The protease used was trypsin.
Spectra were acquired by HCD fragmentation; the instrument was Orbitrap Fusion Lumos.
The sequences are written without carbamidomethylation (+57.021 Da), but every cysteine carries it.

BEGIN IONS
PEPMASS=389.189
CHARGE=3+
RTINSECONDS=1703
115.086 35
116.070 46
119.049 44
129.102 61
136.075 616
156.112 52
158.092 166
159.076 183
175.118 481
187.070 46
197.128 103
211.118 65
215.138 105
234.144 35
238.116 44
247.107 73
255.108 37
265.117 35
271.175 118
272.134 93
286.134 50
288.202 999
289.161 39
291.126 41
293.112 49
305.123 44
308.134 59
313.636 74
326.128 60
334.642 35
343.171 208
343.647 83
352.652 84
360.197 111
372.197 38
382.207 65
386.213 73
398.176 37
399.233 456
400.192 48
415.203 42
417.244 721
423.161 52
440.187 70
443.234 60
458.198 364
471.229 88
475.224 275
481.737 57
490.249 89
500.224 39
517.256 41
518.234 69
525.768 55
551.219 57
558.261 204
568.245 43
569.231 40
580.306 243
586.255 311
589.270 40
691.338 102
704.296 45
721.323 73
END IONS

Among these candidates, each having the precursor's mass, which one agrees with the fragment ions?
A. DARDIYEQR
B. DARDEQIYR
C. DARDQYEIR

Chosen: C (DARDQYEIR). b and y ions that find a matching peak: 6 for A, 6 for B and 10 for C.

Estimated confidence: secure
Labelled peaks: 288.202 = y2, 417.244 = y3, 136.075 = Imm-Y, 175.118 = y1, 399.233 = y3-18, 458.198 = b4, 586.255 = b5, 580.306 = y4, 343.171 = b3, 558.261 = a5, 159.076 = a2, 158.092 = y1-17, 271.175 = y2-17, 691.338 = y5-17, 272.134 = int. RD, 490.249 = y7^2, 471.229 = int. ARDQ, 440.187 = b4-18, 481.737 = y7-17^2, 525.768 = y8^2, 293.112 = int. YE, 400.192 = int. RDQ, 187.070 = b2, 568.245 = b5-18, 517.256 = y8-17^2, 569.231 = b5-17, 265.117 = int. YE-28